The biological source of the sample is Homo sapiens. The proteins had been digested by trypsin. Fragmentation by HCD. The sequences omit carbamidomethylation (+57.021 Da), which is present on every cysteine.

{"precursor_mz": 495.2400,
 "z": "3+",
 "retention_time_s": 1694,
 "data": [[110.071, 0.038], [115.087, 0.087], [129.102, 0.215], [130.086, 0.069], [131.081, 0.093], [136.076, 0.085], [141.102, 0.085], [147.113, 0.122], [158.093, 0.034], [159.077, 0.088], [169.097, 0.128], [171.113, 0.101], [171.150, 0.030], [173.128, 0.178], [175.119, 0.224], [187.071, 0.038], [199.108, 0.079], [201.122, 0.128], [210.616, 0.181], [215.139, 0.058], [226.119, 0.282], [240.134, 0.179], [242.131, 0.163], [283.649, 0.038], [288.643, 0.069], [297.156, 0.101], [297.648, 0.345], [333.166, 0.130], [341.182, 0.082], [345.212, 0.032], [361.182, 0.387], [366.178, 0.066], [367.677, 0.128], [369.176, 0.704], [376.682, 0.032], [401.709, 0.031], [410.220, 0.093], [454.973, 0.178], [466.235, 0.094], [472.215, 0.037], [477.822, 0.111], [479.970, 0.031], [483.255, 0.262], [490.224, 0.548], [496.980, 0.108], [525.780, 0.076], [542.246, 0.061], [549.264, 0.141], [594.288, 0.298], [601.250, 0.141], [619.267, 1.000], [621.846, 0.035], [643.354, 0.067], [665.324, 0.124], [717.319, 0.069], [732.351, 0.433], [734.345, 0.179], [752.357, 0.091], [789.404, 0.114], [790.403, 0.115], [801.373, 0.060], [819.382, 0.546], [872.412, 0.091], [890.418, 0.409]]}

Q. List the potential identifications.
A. PAAEPQASLEEGER
How sure: 0.99

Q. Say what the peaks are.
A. 131.081 = internal AS-CO, 141.102 = a2, 158.093 = y1-NH3, 159.077 = internal AS, 169.097 = b2, 173.128 = internal SL-CO, 175.119 = y1, 187.071 = internal EG, 201.122 = internal SL, 226.119 = internal PQ, 240.134 = b3, 297.156 = internal PQA, 341.182 = a4, 361.182 = y3, 369.176 = b4, 472.215 = y4-H2O, 490.224 = y4, 549.264 = y10-H2O++, 594.288 = b6, 619.267 = y5, 665.324 = b7, 732.351 = y6, 734.345 = b8-H2O, 752.357 = b8, 801.373 = y7-H2O, 819.382 = y7, 872.412 = y8-H2O, 890.418 = y8

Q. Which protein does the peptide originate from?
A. Protein FAM167A (FAM167A, Q96KS9), residues 63 to 76.

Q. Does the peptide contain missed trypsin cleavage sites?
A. Count: 0.